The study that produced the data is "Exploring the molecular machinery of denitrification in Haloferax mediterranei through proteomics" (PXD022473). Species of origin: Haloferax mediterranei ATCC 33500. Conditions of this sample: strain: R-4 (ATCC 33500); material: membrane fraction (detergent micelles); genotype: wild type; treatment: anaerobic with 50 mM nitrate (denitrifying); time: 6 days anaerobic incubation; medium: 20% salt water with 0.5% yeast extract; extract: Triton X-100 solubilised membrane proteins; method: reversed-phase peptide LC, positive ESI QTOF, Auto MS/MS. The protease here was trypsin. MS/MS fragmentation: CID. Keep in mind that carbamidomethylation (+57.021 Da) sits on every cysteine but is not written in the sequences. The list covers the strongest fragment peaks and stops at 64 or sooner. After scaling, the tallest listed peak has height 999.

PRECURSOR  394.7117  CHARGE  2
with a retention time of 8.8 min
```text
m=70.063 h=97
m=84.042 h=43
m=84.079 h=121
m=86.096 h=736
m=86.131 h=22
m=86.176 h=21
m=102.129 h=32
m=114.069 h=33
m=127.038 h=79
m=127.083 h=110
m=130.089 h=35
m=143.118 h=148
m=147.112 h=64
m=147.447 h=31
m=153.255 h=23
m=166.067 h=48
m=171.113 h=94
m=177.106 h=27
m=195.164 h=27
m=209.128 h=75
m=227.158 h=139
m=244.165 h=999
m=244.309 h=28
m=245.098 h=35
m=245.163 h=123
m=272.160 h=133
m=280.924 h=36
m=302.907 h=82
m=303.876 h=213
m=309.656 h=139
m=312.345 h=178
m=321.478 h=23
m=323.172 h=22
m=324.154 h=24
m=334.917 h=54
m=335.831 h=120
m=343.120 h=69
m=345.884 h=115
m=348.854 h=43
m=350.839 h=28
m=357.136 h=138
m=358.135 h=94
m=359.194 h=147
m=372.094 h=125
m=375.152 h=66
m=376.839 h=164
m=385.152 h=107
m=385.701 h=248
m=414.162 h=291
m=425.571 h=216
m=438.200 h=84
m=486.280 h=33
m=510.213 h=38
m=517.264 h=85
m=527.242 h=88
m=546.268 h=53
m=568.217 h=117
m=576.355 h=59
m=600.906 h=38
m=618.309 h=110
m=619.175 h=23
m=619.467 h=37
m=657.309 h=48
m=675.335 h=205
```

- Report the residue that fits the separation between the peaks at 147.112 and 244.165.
  The gap amounts to 97.053; the matching residue is proline (P) at residue mass 97.053.

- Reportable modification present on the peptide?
  Negative.

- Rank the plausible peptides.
    LGTASDPK | 99%

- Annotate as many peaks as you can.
  147.112 y1; 244.165 y2; 359.194 y3; 517.264 y5; 618.309 y6; 309.656 y6++; 675.335 y7; 171.113 b2; 272.160 b3; 657.309 y7-H2O; 527.242 b6-H2O; 143.118 a2; 385.701 precursor-H2O++; 375.152 internal TASD; 70.063 imm(P); 86.096 imm(L/I)

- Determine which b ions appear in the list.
  b2 and b3.

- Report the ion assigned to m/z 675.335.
  You are looking at y7 at m/z 675.335, which corresponds to the last 7 residues (GTASDPK), charge 1+.

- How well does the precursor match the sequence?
  The theoretical value, m/z 394.7111, yields a relative error of +1.6 ppm.

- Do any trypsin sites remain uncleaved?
  The peptide contains none.